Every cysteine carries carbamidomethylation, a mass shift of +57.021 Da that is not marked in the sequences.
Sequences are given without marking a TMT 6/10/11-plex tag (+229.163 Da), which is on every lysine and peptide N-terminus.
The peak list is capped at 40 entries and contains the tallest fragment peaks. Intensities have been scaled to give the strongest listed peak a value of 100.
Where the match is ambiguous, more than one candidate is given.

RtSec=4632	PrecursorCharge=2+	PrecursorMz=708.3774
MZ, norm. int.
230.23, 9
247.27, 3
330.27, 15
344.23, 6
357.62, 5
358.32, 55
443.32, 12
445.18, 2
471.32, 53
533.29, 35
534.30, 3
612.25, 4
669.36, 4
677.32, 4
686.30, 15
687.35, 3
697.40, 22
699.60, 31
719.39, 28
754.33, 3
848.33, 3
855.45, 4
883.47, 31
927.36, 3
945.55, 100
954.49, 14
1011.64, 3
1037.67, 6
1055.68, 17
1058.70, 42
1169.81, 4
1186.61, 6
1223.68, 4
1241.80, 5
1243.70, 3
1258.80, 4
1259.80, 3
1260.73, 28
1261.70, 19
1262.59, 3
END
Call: QLPEGEATWR
Posterior probability: 99%
Modifications: only the fixed ones
Monoisotopic mass: 1414.7408 Da
Mass error: -0.4 ppm
Bonds covered: 9 of 9
From protein: Ubiquitinconjugating enzyme subfamily protein (PAPYR_6789, A0ABQ8UK41)
Position in protein: 693-702
Organism: Paratrimastix pyriformis
Precursor neutral mass: 1414.740 Da
Residues the ladder does not order: none
What each peak is: y_4+ at 533.29, y_6+ +GE at 719.39, y_7+ +E at 848.33, y_8+ +P at 945.55, y_9+ +L at 1058.70, b_1+ +Q at 358.32, b_2+ +L at 471.32, b_4+ +PE at 697.40, b_5+ +G at 754.33, b_6+ +E at 883.47, b_7+ +A at 954.49, b_8+ +T at 1055.68, b_9+ +W at 1241.80, y_2-NH3+ at 344.23, y_3-NH3+ at 445.18, y_8-H2O+ at 927.36, b_8-H2O+ at 1037.67, b_9-H2O+ at 1223.68, a_1+ at 330.27, a_2+ at 443.32, a_4+ at 669.36, a_6+ at 855.45, prec-H2O++ at 699.60, y_4+ isotope at 534.30

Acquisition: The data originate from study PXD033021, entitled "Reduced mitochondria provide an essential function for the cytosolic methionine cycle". Sample: Paratrimastix pyriformis. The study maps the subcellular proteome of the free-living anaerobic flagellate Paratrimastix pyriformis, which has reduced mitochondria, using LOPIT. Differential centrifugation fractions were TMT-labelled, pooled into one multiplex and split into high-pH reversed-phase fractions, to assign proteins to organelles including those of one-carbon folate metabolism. Sample details: material: cells; tmt channels: differential centrifugation subcellular fractions (LOPIT). Proteolysis was carried out with trypsin. How were the spectra acquired? On Orbitrap Fusion, using CID. Expect fragment mass errors of up to 0.5 m/z.